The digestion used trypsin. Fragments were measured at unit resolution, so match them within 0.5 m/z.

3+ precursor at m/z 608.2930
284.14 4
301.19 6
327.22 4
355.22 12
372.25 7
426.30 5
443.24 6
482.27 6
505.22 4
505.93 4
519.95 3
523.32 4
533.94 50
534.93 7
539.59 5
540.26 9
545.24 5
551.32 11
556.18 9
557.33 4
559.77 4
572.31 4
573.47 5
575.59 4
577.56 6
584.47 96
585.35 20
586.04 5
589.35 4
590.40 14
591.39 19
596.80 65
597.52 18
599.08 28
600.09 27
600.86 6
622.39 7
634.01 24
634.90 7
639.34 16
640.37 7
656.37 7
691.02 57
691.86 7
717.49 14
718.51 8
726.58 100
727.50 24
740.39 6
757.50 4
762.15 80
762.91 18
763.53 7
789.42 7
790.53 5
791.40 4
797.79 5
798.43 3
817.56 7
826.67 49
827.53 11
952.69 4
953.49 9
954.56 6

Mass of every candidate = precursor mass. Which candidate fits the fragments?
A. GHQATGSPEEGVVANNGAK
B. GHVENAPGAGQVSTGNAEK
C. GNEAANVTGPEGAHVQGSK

C fits best. b and y ions matched in the spectrum: 3 for A, 2 for B and 14 for C.

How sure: 0.99
Fragment ions:
- b3-17, 284.14
- b3, 301.19
- b4-17, 355.22
- b4, 372.25
- b5, 443.24
- y10^2+, 505.22
- y11^2+, 533.94
- b6-17 or b12-18^2+, 540.26
- y17^3+, 551.32
- y12^2+, 584.47
- y13^2+, 634.01
- b7-17, 639.34
- b7-17 13C, 640.37
- b7, 656.37
- y14^2+, 691.02
- y15-18^2+, 717.49
- y15^2+ or y7, 726.58
- y16^2+, 762.15
- y17^2+, 826.67